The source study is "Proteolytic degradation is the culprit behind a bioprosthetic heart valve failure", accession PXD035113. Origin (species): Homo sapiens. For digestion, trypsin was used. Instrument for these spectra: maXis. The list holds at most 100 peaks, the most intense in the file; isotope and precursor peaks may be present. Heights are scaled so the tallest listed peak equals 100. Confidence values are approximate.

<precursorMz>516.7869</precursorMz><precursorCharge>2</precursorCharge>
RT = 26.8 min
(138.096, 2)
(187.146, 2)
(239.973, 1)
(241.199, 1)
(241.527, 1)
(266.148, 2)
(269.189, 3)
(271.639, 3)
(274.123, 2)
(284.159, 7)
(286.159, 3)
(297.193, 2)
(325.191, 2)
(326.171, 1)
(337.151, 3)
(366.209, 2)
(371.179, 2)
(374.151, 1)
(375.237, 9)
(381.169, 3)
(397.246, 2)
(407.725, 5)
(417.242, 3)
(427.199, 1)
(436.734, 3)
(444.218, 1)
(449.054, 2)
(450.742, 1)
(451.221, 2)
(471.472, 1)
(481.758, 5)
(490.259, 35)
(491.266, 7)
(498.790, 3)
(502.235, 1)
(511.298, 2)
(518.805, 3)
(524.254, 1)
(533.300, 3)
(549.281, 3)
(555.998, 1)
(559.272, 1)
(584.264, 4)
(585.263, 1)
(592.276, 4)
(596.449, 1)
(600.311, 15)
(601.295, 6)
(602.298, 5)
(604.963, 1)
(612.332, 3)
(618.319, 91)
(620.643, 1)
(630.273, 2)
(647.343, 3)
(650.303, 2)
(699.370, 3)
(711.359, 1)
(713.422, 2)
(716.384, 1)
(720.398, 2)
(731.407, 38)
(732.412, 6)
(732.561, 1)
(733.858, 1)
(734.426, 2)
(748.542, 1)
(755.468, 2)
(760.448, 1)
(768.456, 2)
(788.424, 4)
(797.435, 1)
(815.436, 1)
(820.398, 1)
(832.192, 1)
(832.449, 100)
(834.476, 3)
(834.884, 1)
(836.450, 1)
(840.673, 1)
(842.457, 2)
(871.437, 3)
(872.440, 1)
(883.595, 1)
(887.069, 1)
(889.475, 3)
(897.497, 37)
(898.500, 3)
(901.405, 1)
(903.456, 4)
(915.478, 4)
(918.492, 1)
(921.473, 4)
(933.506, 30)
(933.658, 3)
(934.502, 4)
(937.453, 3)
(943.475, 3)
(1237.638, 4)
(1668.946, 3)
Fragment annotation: [(375.237, "y3+ +SIR"), (490.259, "y4+ +D"), (618.319, "y5+ +Q"), (731.407, "y6+ +L"), (366.209, "y6++"), (832.449, "y7+ +T"), (933.506, "y8+ +T"), (600.311, "y5-H2O+"), (601.295, "y5-NH3+"), (815.436, "y7-NH3+"), (407.725, "y7-H2O++"), (915.478, "y8-H2O+"), (284.159, "b3-H2O+"), (397.246, "b4-H2O+"), (491.266, "y4+ isotope"), (602.298, "y5-NH3+ isotope"), (732.412, "y6+ isotope"), (934.502, "y8+ isotope")]
First choice: VTTLQDSIR (confidence 0.99)
Chemical formula: C43H77N13O16; Intensity explained: 65%; Bond coverage: 6 of 8; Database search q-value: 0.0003; Stretches of unproven order: S7-R9